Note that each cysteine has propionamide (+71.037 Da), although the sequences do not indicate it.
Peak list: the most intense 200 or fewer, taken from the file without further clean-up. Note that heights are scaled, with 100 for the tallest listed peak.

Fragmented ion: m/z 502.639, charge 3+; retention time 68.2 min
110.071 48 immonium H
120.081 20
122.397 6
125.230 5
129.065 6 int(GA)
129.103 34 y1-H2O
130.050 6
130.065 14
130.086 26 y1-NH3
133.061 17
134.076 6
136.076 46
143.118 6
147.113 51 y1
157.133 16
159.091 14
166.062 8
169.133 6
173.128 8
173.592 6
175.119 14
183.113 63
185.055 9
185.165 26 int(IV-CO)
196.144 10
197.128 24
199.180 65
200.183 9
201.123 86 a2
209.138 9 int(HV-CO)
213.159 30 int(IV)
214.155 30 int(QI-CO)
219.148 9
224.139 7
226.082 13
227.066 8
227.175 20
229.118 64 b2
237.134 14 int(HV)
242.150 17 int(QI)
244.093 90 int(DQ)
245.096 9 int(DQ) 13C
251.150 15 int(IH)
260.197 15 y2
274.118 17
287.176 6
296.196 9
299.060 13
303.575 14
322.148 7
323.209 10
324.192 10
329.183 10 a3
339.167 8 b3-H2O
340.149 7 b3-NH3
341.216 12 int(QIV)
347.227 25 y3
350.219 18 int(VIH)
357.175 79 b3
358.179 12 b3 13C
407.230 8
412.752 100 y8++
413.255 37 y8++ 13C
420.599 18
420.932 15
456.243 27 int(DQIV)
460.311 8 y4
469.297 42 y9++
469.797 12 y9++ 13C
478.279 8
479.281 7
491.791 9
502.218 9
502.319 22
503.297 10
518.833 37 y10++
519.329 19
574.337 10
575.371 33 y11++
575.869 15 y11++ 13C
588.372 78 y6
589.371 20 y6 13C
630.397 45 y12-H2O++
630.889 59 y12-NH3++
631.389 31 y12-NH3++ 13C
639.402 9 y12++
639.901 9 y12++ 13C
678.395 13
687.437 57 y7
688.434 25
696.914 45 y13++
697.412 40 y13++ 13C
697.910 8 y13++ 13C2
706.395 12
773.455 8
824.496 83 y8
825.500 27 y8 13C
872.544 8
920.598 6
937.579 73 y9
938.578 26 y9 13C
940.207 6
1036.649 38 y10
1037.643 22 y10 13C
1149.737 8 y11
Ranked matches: {"LDQIVIHVGALSLK": 0.99}
PTMs: none
Theoretical neutral mass: 1504.8977 Da
Intensity explained: 70%
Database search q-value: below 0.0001
Species: Bos taurus
Measured neutral mass: 1504.895 Da

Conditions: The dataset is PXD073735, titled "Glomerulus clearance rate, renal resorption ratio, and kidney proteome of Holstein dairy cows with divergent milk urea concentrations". Derived from Bos taurus. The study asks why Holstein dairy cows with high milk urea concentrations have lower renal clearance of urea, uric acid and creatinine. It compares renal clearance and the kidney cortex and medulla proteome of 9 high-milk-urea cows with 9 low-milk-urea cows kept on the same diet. Experimental condition: strain: German Holstein; material: kidney cortex and medulla; medium: total mixed ration, 15% crude protein. Cleavage enzyme: trypsin. The spectra were recorded on Q Exactive HF.